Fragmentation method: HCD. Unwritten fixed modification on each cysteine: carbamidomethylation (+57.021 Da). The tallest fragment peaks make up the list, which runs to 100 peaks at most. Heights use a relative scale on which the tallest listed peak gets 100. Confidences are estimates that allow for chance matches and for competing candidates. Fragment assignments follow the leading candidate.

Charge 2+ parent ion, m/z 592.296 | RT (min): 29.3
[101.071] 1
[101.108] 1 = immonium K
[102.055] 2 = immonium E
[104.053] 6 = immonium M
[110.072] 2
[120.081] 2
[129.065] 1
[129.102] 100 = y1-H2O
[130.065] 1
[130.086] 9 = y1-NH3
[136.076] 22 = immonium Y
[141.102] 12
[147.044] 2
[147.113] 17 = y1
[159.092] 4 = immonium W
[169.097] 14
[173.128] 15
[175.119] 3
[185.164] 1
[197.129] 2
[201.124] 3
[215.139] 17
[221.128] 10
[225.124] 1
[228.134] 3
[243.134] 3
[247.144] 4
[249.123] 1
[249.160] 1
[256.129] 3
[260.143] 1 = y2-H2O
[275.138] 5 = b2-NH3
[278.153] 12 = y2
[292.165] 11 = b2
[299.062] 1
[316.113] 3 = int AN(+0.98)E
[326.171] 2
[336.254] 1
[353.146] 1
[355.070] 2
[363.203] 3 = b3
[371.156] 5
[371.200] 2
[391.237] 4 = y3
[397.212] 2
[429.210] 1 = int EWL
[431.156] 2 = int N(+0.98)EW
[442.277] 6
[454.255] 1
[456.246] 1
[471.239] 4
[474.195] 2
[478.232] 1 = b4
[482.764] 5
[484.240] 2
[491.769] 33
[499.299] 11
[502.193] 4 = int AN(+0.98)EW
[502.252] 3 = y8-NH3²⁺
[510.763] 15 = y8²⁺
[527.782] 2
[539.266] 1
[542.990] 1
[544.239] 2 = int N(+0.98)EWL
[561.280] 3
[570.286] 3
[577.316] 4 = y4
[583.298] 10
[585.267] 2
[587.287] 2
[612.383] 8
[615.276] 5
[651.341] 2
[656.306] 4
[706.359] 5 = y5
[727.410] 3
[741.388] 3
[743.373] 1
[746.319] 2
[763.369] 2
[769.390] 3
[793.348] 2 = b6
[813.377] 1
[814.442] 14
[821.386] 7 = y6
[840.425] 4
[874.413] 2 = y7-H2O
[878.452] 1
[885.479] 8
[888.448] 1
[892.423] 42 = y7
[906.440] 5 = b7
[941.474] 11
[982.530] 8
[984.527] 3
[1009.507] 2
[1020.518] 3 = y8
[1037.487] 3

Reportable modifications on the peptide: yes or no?
Reportable modification: yes; deamidation on N4.

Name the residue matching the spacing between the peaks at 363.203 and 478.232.
Peak-to-peak difference 115.029; matches asparagine (N) with deamidation, residue mass 115.027.

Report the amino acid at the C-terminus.
It is lysine (K).

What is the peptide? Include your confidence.
YKAN(+0.98)EWLMK
Assignment confidence: 99%
Could also be: none